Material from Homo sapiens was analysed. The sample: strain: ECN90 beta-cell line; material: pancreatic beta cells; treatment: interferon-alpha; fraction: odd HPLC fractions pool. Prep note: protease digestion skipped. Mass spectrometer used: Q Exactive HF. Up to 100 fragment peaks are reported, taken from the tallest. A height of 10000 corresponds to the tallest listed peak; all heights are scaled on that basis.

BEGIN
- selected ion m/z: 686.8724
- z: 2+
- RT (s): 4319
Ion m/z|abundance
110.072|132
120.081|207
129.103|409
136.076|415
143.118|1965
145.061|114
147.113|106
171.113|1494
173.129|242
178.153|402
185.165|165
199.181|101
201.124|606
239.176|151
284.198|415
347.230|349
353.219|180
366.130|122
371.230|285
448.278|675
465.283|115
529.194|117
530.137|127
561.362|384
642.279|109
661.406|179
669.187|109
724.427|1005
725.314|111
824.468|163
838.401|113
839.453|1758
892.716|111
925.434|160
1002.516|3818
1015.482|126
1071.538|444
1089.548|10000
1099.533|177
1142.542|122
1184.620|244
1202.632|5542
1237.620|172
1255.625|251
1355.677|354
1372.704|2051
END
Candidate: AVISYDYLTSLK
P(correct): 0.99
PTMs: none
Formula: C64H101N13O20
Calculated monoisotopic mass: 1371.7286 Da
Matched intensity: 84%
Bonds covered: 9 of 11
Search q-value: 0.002
Species: Homo sapiens
Assignments:
  129.10 y1-H2O
  136.08 Y immonium
  143.12 a2
  147.11 y1
  171.11 b2
  173.13 internal-IS-CO
  201.12 internal-IS
  284.20 b3
  347.23 y3
  353.22 b4-H2O
  366.13 internal-SYD
  371.23 b4
  448.28 y4
  529.19 internal-SYDY
  561.36 y5
  724.43 y6
  839.45 y7
  1002.52 y8
  1071.54 y9-H2O
  1089.55 y9
  1184.62 y10-H2O
  1202.63 y10